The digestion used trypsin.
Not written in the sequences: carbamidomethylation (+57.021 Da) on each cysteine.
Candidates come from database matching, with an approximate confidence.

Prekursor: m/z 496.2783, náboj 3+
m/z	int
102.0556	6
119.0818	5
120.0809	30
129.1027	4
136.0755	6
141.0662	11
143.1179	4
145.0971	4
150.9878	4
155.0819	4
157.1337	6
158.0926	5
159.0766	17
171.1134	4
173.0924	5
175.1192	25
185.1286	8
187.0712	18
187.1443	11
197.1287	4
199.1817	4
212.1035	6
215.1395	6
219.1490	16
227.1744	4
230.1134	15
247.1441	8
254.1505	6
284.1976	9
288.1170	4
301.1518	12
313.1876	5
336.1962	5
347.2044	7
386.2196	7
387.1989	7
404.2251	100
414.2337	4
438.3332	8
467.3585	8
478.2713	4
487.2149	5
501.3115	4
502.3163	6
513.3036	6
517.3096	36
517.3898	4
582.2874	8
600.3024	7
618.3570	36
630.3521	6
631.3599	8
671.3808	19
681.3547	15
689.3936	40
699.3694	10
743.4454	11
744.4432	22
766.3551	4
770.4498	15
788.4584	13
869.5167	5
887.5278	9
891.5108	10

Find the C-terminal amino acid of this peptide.
R (arginine).

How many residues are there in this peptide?
15 residues.

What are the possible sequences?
{"GETQALVVATLGTAR": "confident"}

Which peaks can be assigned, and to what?
Imm-E: 102.0556
internal-VA-CO: 143.1179
internal-AT-CO: 145.0971
internal-AT-H2O: 155.0819
internal-AL-CO: 157.1337
y1-NH3: 158.0926
a2: 159.0766
internal-VA: 171.1134
internal-AT: 173.0924
y1: 175.1192
internal-AL: 185.1286
b2: 187.0712
internal-TL-CO: 187.1443
internal-TL-H2O: 197.1287
internal-TQ-H2O: 212.1035
internal-TL: 215.1395
internal-TQ: 230.1134
internal-ALV: 284.1976
b3: 288.1170
internal-TQA: 301.1518
internal-QAL: 313.1876
y7-H2O 2+: 336.1962
y3: 347.2044
y4-NH3: 387.1989
y4: 404.2251
internal-TQAL: 414.2337
b5: 487.2149
y5: 517.3096
b6-H2O: 582.2874
b6: 600.3024
y6: 618.3570
y7-H2O: 671.3808
b7-H2O: 681.3547
y7: 689.3936
b7: 699.3694
y8-H2O: 770.4498
y8: 788.4584
y9-H2O: 869.5167
y9: 887.5278

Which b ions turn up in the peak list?
b2, b3, b5, b6 and b7.